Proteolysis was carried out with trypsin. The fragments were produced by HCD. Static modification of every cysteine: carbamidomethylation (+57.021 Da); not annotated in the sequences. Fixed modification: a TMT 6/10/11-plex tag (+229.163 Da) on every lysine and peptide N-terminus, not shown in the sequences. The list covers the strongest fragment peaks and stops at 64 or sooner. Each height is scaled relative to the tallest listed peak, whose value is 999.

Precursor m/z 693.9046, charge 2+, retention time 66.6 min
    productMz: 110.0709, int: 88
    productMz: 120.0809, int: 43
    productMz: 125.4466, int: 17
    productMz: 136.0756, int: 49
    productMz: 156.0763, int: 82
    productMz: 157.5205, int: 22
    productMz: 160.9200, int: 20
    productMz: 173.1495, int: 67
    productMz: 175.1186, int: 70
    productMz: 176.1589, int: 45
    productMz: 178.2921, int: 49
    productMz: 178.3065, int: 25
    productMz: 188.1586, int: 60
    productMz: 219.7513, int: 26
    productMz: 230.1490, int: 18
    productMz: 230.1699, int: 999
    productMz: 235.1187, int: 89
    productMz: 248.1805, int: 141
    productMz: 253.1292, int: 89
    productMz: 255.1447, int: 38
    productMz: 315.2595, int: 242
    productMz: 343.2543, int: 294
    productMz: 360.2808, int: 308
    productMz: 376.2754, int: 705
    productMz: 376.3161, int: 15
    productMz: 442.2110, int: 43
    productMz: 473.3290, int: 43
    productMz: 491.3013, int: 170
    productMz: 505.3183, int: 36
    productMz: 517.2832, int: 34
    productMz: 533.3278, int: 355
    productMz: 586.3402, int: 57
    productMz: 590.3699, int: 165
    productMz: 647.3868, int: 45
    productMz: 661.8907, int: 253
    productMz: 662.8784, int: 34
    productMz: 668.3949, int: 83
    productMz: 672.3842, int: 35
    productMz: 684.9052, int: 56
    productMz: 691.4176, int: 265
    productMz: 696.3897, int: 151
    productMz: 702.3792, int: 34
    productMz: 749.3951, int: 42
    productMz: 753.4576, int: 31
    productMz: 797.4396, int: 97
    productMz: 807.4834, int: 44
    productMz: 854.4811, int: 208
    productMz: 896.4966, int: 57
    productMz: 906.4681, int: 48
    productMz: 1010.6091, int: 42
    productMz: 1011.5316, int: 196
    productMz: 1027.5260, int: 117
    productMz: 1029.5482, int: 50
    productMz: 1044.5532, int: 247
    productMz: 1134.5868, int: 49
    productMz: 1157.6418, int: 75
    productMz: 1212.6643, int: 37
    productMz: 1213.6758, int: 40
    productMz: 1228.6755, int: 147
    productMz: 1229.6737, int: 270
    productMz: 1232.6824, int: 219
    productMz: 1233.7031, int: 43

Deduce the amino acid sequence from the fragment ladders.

Precursor neutral mass is 1385.795 Da (m/z 693.9046, charge state 2+).

y ladder (C-terminus first), start = water + proton (19.018):
y1 376.2754: +357.2576 = K(+229.16)
y2 491.3013: +115.0259 = D
y3 590.3699: +99.0686 = V
y4 691.4176: +101.0477 = T
y5 854.4811: +163.0635 = Y
y6 1044.5532: +190.0721 = W(+3.99)
Gap from the last y ion to MH+: 342.25 = L/I with the terminal +229.16

Beginning at a proton (1.007), read the b ions from the N-terminus:
b1 343.2543: +342.2470 = L/I with the terminal +229.16
b2 533.3278: +190.0735 = W(+3.99)
b3 696.3897: +163.0619 = Y
b4 797.4396: +101.0499 = T
b6 1011.5316: +214.0920 = a gap, perhaps D + V
Final b -> MH+ less water: 357.26 = K(+229.16)

The peptide comes out as LW[+3.9949]YTVDK, calculated mass 1385.796 Da. Telling L from I takes more than these masses.

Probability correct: 0.90
Fragment matches: 230.1699 = intact tag; 376.2754 = y(1); 533.3278 = b(2); 343.2543 = b(1); 691.4176 = y(4); 1044.5532 = y(6); 315.2595 = a(1); 854.4811 = y(5); 1011.5316 = b(6); 491.3013 = y(2); 590.3699 = y(3); 696.3897 = b(3); 1027.5260 = y(6)-NH3; 797.4396 = b(4); 668.3949 = a(3); 684.9052 = precursor-H2O++; 136.0756 = immonium Y